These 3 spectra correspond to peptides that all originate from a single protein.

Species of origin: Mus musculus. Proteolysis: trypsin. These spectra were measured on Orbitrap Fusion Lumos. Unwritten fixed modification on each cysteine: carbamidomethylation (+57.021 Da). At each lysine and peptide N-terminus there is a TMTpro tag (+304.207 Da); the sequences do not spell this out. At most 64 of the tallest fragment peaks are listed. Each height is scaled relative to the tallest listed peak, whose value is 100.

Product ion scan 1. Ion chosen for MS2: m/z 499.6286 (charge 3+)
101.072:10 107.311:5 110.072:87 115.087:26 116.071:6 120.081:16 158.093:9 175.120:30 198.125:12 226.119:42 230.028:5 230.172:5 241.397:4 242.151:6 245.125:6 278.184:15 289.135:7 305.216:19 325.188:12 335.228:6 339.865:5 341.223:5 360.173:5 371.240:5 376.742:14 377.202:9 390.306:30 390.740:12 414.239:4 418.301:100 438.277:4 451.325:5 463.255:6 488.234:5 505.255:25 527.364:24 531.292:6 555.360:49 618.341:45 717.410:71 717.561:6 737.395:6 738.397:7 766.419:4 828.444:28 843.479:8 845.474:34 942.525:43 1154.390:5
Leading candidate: LHPQVLQAMR
Estimated probability: 99%
Ion assignments: y1+ (175.120); y3+ (377.202); y4+ (505.255); y5+ (618.341); y6+ (717.410); y7+ (845.474); y8+ (942.525); b1+ (418.301); b2+ (555.360); b2++ (278.184); b4++ (390.740); y1-NH3+ (158.093); y2-NH3+ (289.135); y3-NH3+ (360.173); y4-NH3+ (488.234); y7-NH3+ (828.444); y8-NH3++ (463.255); a1+ (390.306); a2+ (527.364); PQ-CO internal (198.125); PQ internal (226.119); LQ internal (242.151); PQV internal (325.188); QVL internal (341.223); imm. Q (101.072); imm. H (110.072); intact tag (305.216)

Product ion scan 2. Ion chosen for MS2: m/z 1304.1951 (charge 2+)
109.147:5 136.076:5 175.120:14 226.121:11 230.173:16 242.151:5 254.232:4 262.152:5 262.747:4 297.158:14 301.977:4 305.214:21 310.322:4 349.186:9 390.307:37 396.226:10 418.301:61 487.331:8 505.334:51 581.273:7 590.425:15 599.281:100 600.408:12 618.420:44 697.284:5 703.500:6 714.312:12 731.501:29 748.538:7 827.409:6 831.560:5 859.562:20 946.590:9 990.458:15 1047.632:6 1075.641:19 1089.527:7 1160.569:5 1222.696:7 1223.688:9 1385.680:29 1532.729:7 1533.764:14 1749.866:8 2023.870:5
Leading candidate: ISLLQSEFPQAVYIDSYSSR
Estimated probability: 99%
Ion assignments: y1+ (175.120); y2+ (262.152); y3+ (349.186); y5+ (599.281); y6+ (714.312); y8+ (990.458); y9+ (1089.527); y10+ (1160.569); y12+ (1385.680); y13+ (1532.729); b1+ (418.301); b2+ (505.334); b3+ (618.420); b4+ (731.501); b5+ (859.562); b6+ (946.590); b7+ (1075.641); b8+ (1222.696); y5-H2O+ (581.273); y6-NH3+ (697.284); b3-H2O+ (600.408); a1+ (390.307); a3+ (590.425); PQ internal (226.121); LQ internal (242.151); PQA internal (297.158); PQAV internal (396.226); imm. Y (136.076); intact tag (305.214)

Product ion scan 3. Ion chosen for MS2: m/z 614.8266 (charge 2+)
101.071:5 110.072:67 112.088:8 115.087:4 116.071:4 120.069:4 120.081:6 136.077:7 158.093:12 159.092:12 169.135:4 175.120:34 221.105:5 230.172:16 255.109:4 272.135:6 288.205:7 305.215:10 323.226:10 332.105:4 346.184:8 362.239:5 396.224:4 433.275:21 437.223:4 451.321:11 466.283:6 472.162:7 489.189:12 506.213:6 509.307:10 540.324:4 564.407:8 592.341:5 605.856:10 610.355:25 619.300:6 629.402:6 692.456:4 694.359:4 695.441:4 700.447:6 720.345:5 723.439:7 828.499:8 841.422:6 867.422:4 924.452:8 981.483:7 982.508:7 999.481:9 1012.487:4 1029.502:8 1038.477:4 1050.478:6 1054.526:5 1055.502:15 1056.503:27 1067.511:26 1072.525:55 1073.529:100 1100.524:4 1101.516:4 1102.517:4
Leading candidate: GFTICGNR
Estimated probability: 99%
Ion assignments: y1+ (175.120); y3+ (346.184); y4+ (506.213); y5+ (619.300); y6+ (720.345); y7+ (867.422); b1+ (362.239); b2+ (509.307); b3+ (610.355); b4+ (723.439); b7+ (1054.526); y1-NH3+ (158.093); y2-NH3+ (272.135); y4-NH3+ (489.189); b3-H2O+ (592.341); a4+ (695.441); CGN internal (332.105); imm. R-NH3 (112.088); imm. F (120.081); intact tag (305.215)

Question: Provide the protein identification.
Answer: NADH dehydrogenase [ubiquinone] 1 alpha subcomplex assembly factor 3 (Ndufaf3, Q9JKL4).

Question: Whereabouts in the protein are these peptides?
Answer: ISLLQSEFPQAVYIDSYSSR (48-67), GFTICGNR (68-75), LHPQVLQAMR (127-136).

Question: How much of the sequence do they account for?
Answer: Of the 185 residues in the protein, the peptides cover 38, or 21%.